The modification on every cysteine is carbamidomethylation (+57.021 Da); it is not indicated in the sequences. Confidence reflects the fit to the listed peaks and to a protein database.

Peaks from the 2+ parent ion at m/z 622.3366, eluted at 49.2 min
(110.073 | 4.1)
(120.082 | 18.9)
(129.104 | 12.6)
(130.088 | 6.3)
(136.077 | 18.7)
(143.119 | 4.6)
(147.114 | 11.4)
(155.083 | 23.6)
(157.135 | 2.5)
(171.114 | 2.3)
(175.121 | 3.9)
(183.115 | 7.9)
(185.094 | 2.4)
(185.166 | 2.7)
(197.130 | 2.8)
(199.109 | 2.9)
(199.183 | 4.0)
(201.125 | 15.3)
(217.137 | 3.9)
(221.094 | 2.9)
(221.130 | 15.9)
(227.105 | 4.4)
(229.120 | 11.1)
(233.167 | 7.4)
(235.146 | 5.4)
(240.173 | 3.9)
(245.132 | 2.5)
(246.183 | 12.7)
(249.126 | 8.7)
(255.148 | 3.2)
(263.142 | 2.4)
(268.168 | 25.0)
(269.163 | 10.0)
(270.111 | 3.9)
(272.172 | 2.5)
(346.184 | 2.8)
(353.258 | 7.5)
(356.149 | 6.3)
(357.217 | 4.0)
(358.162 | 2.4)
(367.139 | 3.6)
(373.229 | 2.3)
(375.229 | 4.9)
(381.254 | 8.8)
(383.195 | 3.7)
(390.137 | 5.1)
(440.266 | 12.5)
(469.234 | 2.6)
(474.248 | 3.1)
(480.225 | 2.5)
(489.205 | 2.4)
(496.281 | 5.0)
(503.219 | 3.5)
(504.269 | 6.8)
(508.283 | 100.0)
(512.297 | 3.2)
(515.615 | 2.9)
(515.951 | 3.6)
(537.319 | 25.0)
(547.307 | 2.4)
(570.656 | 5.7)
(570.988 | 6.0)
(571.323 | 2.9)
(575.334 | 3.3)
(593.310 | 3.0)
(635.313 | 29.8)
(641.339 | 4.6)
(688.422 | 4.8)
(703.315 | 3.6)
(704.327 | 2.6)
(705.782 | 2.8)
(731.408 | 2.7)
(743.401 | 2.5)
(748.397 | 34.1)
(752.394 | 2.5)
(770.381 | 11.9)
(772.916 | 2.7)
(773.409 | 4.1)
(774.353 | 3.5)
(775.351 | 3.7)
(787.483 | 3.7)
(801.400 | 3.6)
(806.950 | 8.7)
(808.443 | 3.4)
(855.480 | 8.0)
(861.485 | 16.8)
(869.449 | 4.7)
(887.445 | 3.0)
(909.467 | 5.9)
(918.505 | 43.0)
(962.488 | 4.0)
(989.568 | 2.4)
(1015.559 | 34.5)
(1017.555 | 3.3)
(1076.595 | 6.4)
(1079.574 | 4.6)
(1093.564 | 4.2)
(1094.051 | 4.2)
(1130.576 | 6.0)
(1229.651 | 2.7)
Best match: LDPGLIMEQ(deam)VK [99%]
PTMs: deamidation on Q9; Observed mass: 1242.659 Da
Fragment annotation: 147.114 = y1; 246.183 = y2; 375.229 = y3; 504.269 = y4; 635.313 = y5; 748.397 = y6; 861.485 = y7; 918.505 = y8; 1015.559 = y9; 508.283 = y9 2+; 1130.576 = y10; 229.120 = b2; 383.195 = b4; 496.281 = b5; 869.449 = b8; 129.104 = y1-H2O; 130.088 = y1-NH3; 357.217 = y3-H2O; 201.125 = a2; 143.119 = int(GL-CO); 155.083 = int(PG); 171.114 = int(GL); 217.137 = int(IM-CO); 245.132 = int(IM); 268.168 = int(PGL); 270.111 = int(DPG); 358.162 = int(EQ(deam)V); 381.254 = int(PGLI); 390.137 = int(MEQ(deam)); 489.205 = int(MEQ(deam)V); 503.219 = int(IMEQ(deam)); 512.297 = int(PGLIM); 641.339 = int(PGLIME)

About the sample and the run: The sample comes from Homo sapiens. Digested with trypsin. The peptide ions were fragmented by HCD.